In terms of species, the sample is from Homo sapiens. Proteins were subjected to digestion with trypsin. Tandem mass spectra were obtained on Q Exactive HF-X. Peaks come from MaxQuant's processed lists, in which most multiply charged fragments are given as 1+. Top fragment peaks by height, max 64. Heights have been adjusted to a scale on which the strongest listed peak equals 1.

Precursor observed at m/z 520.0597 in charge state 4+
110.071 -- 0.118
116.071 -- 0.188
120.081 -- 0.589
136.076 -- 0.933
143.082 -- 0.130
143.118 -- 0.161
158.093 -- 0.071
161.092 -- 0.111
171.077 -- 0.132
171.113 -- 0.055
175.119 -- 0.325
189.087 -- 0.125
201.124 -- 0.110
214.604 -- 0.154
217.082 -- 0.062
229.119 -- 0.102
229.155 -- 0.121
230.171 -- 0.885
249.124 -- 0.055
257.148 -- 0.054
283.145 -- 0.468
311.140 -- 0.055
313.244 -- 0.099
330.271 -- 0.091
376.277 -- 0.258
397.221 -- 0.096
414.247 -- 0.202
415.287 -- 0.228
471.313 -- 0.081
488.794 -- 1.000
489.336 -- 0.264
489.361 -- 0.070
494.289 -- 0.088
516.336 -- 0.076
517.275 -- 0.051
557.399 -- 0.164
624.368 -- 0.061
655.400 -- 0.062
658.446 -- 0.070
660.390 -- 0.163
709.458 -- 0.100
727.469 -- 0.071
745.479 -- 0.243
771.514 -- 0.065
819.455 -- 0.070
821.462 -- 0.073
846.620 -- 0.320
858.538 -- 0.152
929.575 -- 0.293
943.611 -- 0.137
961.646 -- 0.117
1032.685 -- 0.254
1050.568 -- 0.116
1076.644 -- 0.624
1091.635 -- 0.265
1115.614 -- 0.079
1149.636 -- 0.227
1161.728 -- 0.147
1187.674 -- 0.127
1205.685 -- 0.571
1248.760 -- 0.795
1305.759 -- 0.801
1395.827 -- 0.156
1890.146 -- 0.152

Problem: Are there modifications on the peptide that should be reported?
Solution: Yes, report a TMT 6/10/11-plex tag on K4 and a TMT 6/10/11-plex tag on K12.

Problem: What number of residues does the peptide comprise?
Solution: 16 residues long.

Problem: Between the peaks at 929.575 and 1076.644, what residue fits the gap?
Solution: The match is phenylalanine (F): gap 147.069, residue mass 147.068.

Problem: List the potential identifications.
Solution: STGK[TMT6plex]GIVEFASK[TMT6plex]PAAR (prob. 99%)

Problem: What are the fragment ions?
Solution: 175.119 -> y(1); 414.247 -> y(4); 858.538 -> y(6); 929.575 -> y(7); 1076.644 -> y(8); 1205.685 -> y(9); 189.087 -> b(2); 660.390 -> b(5); 158.093 -> y(1)-NH3; 397.221 -> y(4)-NH3; 1187.674 -> y(9)-H2O; 171.077 -> b(2)-H2O; 161.092 -> a(2); 516.336 -> internal TGK[TMT6plex]; 120.081 -> F immonium; 230.171 -> intact tag

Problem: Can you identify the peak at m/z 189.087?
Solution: You are looking at b(2) at m/z 189.087, which corresponds to the first 2 residues (ST), charge 1+.